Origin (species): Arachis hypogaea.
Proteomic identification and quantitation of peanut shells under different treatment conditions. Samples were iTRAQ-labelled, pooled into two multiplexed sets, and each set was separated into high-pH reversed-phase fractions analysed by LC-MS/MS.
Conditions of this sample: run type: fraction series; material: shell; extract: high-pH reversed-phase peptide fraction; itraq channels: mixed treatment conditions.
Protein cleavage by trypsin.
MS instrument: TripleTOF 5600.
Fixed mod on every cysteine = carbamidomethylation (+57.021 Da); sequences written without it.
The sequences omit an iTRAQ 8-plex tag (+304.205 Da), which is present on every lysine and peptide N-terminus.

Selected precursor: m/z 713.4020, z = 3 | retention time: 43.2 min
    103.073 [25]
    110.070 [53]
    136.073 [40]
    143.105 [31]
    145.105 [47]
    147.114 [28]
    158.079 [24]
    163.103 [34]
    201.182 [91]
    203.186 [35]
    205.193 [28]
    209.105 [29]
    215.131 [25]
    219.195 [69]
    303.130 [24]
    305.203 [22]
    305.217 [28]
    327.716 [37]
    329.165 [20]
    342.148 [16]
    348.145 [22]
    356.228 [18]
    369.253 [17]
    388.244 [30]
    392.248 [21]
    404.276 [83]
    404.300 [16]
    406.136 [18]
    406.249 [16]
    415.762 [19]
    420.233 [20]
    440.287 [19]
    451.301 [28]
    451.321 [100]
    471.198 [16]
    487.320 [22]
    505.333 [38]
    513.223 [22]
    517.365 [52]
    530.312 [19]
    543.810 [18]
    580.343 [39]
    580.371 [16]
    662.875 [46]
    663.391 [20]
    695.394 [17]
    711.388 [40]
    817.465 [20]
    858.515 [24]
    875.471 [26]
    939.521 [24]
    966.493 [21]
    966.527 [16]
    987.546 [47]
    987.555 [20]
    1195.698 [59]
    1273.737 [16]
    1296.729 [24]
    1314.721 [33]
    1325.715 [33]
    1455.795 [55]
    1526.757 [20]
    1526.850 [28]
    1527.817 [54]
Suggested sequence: VIHGFEVLDLMEK
Reliability: 0.99
Molecular formula: C84[13C]14H160N22[15N]2O26S | Calculated monoisotopic mass: 2137.2067 Da | Precursor mass error: -10.5 ppm | Observed mass: 2137.184 Da | Residues whose order the peaks leave open: none
Peaks accounted for: 451.321: y(1) | 580.371: y(2) | 711.388: y(3) | 939.521: y(5) | 404.276: b(1) | 517.365: b(2) | 327.716: b(3)++ | 356.228: b(4)++ | 858.515: b(5) | 987.555: b(6) | 543.810: b(7)++ | 1314.721: b(9) | 1296.729: b(9)-H2O | 471.198: internal-HGFE | 110.070: H immonium